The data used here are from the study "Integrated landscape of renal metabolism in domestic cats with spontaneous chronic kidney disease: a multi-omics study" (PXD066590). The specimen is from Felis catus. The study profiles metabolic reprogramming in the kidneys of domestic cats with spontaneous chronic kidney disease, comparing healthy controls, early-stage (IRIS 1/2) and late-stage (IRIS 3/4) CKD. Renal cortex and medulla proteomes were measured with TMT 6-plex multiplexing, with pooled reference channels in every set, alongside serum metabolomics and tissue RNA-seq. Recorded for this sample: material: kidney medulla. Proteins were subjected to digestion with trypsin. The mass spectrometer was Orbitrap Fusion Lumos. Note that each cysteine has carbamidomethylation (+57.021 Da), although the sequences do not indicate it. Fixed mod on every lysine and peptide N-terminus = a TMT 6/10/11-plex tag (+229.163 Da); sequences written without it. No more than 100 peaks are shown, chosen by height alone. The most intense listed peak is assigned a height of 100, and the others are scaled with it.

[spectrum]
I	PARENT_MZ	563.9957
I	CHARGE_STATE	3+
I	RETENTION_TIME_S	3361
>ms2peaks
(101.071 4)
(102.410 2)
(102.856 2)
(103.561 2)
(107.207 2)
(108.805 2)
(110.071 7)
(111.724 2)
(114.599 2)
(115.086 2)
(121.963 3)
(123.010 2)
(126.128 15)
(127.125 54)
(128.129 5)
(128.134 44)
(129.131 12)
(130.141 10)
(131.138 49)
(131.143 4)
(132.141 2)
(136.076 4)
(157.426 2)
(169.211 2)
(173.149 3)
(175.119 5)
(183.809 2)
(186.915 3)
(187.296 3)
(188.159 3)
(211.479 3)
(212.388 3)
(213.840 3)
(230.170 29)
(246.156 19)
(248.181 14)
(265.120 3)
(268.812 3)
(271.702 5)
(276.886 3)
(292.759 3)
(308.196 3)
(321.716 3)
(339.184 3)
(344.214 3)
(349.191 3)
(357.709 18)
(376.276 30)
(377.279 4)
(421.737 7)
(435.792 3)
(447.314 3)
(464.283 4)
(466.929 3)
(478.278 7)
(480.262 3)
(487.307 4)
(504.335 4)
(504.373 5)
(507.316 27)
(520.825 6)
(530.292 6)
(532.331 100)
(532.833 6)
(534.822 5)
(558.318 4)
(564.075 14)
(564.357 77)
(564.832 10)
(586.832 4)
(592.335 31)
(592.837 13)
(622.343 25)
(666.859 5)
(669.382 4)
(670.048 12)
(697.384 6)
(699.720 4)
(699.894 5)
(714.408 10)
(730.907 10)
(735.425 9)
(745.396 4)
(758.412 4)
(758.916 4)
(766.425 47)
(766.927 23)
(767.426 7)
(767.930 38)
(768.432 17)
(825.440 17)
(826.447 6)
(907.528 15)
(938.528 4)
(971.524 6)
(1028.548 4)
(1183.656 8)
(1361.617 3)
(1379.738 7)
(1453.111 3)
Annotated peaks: 101.071 -> Imm-Q | 126.128 -> reporter | 127.125 -> reporter | 128.129 -> reporter | 128.134 -> reporter | 129.131 -> reporter | 130.141 -> reporter | 131.138 -> reporter | 131.143 -> reporter | 132.141 -> reporter M+1 | 230.170 -> cleaved tag | 344.214 -> b1 | 349.191 -> b4-17^2 | 357.709 -> b4^2 | 376.276 -> y1 | 377.279 -> y1 M+1 | 421.737 -> b5^2 | 478.278 -> b6^2 | 507.316 -> y2 | 534.822 -> b7^2 | 558.318 -> parent-17^3 | 592.335 -> b8^2 | 592.837 -> b8^2 M+1 | 622.343 -> y3 | 697.384 -> b4-17 | 714.408 -> b4 | 735.425 -> y4 | 825.440 -> b5-17 | 826.447 -> b5-17 M+1 | 938.528 -> b6-17 | 1183.656 -> b8
Possible peptides:
1) NVRDQLIDMK, probability 0.99
Formula: C67[13C]8H130N18[15N]2O21S
Explained intensity: 44%
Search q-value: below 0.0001
Taxon: Felis catus
Residues the ladder does not order: V2-D4